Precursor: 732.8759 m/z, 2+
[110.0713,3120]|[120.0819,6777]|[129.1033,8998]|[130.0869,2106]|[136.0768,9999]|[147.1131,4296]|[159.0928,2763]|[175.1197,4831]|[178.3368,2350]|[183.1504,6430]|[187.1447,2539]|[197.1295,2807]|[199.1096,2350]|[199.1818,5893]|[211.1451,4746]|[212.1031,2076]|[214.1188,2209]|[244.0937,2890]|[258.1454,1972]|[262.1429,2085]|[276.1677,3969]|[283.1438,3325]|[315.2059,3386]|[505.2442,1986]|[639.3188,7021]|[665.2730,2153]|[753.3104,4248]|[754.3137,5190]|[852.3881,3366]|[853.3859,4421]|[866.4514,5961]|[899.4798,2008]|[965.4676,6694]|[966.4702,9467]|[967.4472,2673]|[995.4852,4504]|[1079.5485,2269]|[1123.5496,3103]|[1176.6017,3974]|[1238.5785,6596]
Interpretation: ILDQENISFETR, 99%
Modifications: none | Formula: C63H101N17O23 | Calculated mass: 1463.7256 Da | Explained intensity: 29% | Cleavages seen: 7 of 11 | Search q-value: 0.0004 | Measured neutral mass: 1463.737 Da | Order not fixed by the main ion series: N6-I7, S8-E10
Annotated peaks:
- 120.0819: imm F
- 175.1197: y1
- 199.1818: a2
- 276.1677: y2
- 639.3188: y5
- 866.4514: y7
- 995.4852: y8
- 1123.5496: y9
- 1238.5785: y10

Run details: Digestion of the proteins employed trypsin. Instrument: Orbitrap Fusion Lumos; fragmentation: HCD.